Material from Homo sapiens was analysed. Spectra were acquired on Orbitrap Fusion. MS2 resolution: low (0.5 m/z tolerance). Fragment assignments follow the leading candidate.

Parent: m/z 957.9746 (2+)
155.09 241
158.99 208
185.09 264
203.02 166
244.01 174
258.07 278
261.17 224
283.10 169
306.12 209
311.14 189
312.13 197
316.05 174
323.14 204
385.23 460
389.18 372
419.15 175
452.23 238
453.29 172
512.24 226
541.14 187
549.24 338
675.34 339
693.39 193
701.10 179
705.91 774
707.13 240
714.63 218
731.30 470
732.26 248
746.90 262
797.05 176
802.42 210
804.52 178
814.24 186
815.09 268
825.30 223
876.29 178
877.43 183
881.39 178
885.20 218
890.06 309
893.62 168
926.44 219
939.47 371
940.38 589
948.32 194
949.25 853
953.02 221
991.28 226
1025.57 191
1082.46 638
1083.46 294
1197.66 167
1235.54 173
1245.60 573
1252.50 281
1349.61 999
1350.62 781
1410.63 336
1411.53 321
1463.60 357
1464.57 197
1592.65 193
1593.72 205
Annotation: 185.09: y1+ +R[Label:13C(6)15N(4)], 385.23: y3+ +SL, 825.30: y7+, 1025.57: y9+ +AE, 1082.46: y10+ +G, 1252.50: y12+ +GL, 1349.61: y13+ +P, 675.34: y13++, 1463.60: y14+ +N, 1592.65: y15+ +E, 797.05: y15++, 890.06: y16++ +W, 323.14: b2+ +K[Label:13C(6)15N(2)]W, 452.23: b3+ +E, 1235.54: y12-NH3+, 306.12: b2-NH3+, 549.24: b4-NH3+, 949.25: p-H2O++, 158.99: immonium W, 1083.46: y10+ 13C, 1350.62: y13+ 13C, 1464.57: y14+ 13C, 1593.72: y15+ 13C
Top candidate: K[Label:13C(6)15N(2)]WENPGLGAESHTDSLR[Label:13C(6)15N(4)]
Match confidence: firm
Runners-up: n/a
Molecular formula: C69[13C]12H125N19[15N]6O28
Monoisotopic mass: 1913.9351 Da
Share of listed intensity explained: 44%
From protein: LIM domain and actin-binding protein 1 (LIMA1, Q9UHB6)
Position in protein: 75-91
Species: Homo sapiens